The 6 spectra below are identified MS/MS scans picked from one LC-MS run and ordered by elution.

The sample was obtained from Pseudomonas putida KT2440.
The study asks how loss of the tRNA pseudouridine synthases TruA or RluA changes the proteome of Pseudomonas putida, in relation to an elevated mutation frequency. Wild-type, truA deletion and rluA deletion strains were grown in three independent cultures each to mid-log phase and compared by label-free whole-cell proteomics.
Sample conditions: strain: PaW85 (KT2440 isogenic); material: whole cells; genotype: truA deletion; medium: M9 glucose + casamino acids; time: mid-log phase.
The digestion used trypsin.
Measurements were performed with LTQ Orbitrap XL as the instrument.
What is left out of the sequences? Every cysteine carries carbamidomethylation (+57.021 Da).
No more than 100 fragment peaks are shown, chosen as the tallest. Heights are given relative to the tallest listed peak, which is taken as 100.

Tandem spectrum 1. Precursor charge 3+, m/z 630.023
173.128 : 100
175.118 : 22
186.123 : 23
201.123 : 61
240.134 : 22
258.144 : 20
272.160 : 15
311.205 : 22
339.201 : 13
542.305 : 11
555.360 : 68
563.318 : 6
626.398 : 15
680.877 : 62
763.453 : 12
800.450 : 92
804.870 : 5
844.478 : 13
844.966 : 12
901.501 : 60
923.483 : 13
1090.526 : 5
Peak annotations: 175.118 [y_1+ +R], 555.360 [y_5+], 626.398 [y_6+ +A], 763.453 [y_7+ +H], 923.483 [y_8+ +C], 680.877 [y_13++], 844.478 [y_17++], 563.318 [y_17+++], 201.123 [b_2+ +SI], 272.160 [b_3+ +A], 800.450 [y_16-NH3++], 173.128 [a_2+], 186.123 [internal GK], 240.134 [internal APA], 339.201 [internal PVAA]
Rank 1: SIAAGKPVAAVCHAPAVLR
Estimated probability: 0.90

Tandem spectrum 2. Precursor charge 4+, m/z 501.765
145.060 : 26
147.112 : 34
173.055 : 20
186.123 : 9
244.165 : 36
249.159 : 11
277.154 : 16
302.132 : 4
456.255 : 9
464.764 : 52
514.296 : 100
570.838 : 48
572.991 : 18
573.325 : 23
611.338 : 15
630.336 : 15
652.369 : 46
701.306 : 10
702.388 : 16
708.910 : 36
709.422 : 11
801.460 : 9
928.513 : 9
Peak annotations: 147.112 [y_1+ +K], 573.325 [y_5+], 928.513 [y_8+ +QAR], 464.764 [y_8++], 514.296 [y_9++ +V], 570.838 [y_10++ +I], 652.369 [y_11++ +Y], 708.910 [y_12++ +L], 801.460 [y_14++ +GK], 572.991 [y_15+++ +D], 611.338 [y_16+++ +D], 630.336 [y_17+++ +G], 173.055 [b_2+ +DG], 701.306 [b_7+], 456.255 [y_8-NH3++], 145.060 [a_2+], 186.123 [internal GK], 249.159 [internal LY-CO], 277.154 [internal LY]
Rank 1: DGDDGKLYIVQARPETVK
Estimated probability: 0.99

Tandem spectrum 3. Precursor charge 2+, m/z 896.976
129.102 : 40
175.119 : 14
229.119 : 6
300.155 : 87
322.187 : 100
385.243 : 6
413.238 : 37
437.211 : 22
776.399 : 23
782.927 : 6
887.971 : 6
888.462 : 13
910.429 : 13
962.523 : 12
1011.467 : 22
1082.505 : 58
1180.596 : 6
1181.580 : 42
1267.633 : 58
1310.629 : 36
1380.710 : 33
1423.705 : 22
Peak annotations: 962.523 [y_8+], 1180.596 [y_10+ +SM], 1267.633 [y_11+ +S], 1380.710 [y_12+ +L], 782.927 [y_14++ +AI], 229.119 [b_2+ +ID], 300.155 [b_3+ +A], 413.238 [b_4+ +I], 129.102 [y_1-H2O+], 385.243 [a_4+], 887.971 [precursor-H2O++], 888.462 [precursor-NH3++]
Rank 1: IDAILSSMSITDDRKK
Estimated probability: 0.90

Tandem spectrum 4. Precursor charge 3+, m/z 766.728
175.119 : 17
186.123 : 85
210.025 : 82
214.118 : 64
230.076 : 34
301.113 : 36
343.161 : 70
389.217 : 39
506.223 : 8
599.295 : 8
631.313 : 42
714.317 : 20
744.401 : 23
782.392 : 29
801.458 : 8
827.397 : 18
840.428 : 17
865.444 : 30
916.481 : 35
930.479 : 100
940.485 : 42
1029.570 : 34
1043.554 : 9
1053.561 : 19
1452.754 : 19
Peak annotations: 175.119 [y_1+ +R], 599.295 [y_5+], 714.317 [y_6+ +D], 827.397 [y_7+ +I], 940.485 [y_8+ +L], 1053.561 [y_9+ +L], 1452.754 [y_13+], 840.428 [y_15++ +VQ], 214.118 [b_2+ +NV], 343.161 [b_3+ +E], 506.223 [b_4+ +Y], 782.392 [y_14-NH3++], 186.123 [a_2+], 301.113 [internal QDG]
Rank 1: NVEYIVQDGQVLLIDEHTGR
Estimated probability: 0.99
Another precursor seems to contribute: LFQLLDGQLAEKR/2 at m/z 765.94, with 389.217 [b_3+], 801.458 [y_7+], 916.481 [y_8+], 1029.570 [y_9+]

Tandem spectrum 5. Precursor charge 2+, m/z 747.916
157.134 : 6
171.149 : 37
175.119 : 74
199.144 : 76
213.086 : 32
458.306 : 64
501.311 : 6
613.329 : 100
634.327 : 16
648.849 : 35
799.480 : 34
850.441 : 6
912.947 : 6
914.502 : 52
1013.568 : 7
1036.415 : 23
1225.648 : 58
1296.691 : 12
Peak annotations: 175.119 [y_1+ +R], 501.311 [y_5+], 799.480 [y_8+ +GQL], 914.502 [y_9+ +D], 1013.568 [y_10+ +V], 1225.648 [y_12+ +PD], 613.329 [y_12++], 1296.691 [y_13+ +A], 648.849 [y_13++], 199.144 [b_2+ +VV], 171.149 [a_2+], 213.086 [internal PD]
Rank 1: VVAPDVDGQLAALAR
Estimated probability: 0.99

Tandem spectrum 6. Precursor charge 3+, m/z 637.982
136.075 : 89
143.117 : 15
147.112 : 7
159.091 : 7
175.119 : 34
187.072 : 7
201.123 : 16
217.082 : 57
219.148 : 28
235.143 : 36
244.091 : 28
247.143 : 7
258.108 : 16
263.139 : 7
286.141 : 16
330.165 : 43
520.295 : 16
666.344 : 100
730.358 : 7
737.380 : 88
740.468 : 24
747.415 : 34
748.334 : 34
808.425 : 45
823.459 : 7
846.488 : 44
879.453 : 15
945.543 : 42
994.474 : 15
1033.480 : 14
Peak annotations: 147.112 [y_1+ +K], 666.344 [y_6+], 737.380 [y_7+ +A], 808.425 [y_8+ +A], 879.453 [y_9+ +A], 994.474 [y_10+ +D], 247.143 [b_2+ +VF], 1033.480 [b_10+], 219.148 [a_2+], 187.072 [internal AD], 217.082 [internal ES], 244.091 [internal GAD], 258.108 [internal ADA], 286.141 [internal DGI], 136.075 [Imm-Y]
Rank 1: VFESDGIVADAAAGADYIK
Estimated probability: 0.90